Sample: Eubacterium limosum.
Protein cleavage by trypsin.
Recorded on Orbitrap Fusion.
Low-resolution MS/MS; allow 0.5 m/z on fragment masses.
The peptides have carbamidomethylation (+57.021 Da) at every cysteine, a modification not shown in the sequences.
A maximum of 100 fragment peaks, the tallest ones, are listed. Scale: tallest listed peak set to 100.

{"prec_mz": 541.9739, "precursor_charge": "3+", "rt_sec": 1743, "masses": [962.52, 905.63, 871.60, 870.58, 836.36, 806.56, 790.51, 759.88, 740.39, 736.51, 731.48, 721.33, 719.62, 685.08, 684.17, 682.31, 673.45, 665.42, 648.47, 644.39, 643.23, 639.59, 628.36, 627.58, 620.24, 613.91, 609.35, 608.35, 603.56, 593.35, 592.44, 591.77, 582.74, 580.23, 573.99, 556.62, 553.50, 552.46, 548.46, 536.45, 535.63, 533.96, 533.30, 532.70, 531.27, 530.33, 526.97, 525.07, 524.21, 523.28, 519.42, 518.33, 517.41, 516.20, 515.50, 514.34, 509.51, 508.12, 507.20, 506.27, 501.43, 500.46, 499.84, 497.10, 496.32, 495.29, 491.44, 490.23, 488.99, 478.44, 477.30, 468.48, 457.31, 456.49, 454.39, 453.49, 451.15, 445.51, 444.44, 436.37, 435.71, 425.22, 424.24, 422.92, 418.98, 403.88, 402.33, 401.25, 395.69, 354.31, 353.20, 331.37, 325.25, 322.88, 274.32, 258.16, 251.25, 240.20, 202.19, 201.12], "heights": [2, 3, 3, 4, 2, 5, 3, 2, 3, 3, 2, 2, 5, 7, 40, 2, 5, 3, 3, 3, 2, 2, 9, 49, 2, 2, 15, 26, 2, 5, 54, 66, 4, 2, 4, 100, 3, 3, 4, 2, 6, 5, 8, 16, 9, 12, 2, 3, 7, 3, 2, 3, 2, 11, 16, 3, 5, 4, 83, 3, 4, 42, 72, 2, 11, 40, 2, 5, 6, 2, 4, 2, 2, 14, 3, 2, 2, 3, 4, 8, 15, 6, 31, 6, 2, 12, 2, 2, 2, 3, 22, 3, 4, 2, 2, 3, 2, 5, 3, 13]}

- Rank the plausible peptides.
  EQLAALKPELENLR
Assignment confidence: 99%

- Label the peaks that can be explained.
  402.33 = y3 +NLR, 644.39 = y5 +LE, 870.58 = y7 +PE, 435.71 = y7++, 499.84 = y8++ +K, 556.62 = y9++ +L, 591.77 = y10++ +A, 627.58 = y11++ +A, 684.17 = y12++ +L, 456.49 = y12+++, 258.16 = b2 +EQ, 353.20 = b3-H2O, 424.24 = b4-H2O, 495.29 = b5-H2O, 608.35 = b6-H2O, 354.31 = b3-H2O 13C, 496.32 = b5-H2O 13C

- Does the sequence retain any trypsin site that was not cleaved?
  No site was missed.